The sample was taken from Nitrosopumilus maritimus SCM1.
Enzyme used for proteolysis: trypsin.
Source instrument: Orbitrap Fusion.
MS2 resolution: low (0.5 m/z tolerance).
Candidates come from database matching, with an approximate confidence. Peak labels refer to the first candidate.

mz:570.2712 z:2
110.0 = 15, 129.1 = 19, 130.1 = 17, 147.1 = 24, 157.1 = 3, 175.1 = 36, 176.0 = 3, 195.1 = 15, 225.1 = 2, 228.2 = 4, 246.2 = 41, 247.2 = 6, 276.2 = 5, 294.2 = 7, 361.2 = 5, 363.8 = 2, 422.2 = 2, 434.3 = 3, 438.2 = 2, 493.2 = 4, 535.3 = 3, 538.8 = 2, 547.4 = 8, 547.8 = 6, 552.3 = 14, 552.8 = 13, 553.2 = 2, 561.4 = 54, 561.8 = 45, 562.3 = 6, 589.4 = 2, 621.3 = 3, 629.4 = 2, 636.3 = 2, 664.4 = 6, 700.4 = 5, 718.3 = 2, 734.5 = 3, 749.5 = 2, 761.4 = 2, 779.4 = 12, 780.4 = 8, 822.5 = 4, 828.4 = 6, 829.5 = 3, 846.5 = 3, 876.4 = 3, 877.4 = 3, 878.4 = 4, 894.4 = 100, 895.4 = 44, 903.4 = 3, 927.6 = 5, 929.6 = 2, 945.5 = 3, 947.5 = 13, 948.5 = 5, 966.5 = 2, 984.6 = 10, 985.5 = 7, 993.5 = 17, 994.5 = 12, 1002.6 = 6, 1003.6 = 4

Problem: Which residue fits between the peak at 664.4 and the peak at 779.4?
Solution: Between the peaks lies a gap of 115.0, matching aspartate (D), for which the residue mass is 115.0.

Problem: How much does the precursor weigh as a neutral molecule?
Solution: The value is 1138.528 Da, the product of (m/z − 1.00728) and 2.

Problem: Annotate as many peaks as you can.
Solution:
129.1 y(1)-H2O+ or a(1)+
147.1 y(1)+
228.2 y(2)-H2O+
246.2 y(2)+
361.2 y(3)+
434.3 b(3)+
535.3 b(4)+
561.4 precursor-H2O++
636.3 a(5)+
664.4 b(5)+
761.4 b(6)-H2O+
779.4 b(6)+
780.4 b(6)+ isotope
876.4 b(7)-H2O+
877.4 b(7)-NH3+
894.4 b(7)+
895.4 b(7)+ isotope
966.5 y(8)-NH3+
993.5 b(8)+
994.5 b(8)+ isotope

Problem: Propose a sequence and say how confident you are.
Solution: RNYTEDDVK (confidence 99%)

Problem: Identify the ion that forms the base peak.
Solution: mz=894.4; ion=b(7)+; description=the first 7 residues (RNYTEDD), charge 1+

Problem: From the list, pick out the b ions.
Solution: b3, b4, b5, b6, b7 and b8.

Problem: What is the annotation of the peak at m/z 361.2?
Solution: Assignment for m/z 361.2: y(3)+, i.e. the last 3 residues (DVK), charge 1+.

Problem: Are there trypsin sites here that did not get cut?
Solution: Yes: after R1 (1 in all).